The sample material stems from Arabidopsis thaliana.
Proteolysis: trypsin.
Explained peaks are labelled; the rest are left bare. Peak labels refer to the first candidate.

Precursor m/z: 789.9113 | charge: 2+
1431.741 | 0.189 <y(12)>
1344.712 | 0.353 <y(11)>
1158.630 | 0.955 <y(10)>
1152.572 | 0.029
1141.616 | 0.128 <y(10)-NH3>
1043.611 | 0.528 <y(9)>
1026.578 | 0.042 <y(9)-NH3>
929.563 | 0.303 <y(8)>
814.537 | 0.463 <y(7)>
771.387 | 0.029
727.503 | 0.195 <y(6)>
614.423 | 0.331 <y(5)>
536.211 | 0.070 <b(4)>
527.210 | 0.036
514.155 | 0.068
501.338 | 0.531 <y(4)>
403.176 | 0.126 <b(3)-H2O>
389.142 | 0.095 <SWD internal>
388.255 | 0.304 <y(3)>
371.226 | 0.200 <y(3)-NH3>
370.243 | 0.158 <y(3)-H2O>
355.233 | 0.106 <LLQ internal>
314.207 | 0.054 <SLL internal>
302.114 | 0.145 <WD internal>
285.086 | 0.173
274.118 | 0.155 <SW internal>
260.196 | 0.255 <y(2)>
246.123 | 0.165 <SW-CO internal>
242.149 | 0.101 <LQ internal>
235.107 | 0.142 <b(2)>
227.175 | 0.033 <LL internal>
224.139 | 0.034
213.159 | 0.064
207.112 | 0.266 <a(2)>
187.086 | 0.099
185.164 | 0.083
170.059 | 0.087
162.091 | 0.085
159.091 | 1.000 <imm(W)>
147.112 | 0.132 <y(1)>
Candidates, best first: {"FSWDNDSLLLQLK": "99%"}
Modified residues: none
Theoretical neutral mass: 1577.8090 Da
Matched intensity: 91%
Bond coverage: 12 of 12
Species: Arabidopsis thaliana
Cleavage: one end was not made by the enzyme
Order not shown by the fragments: none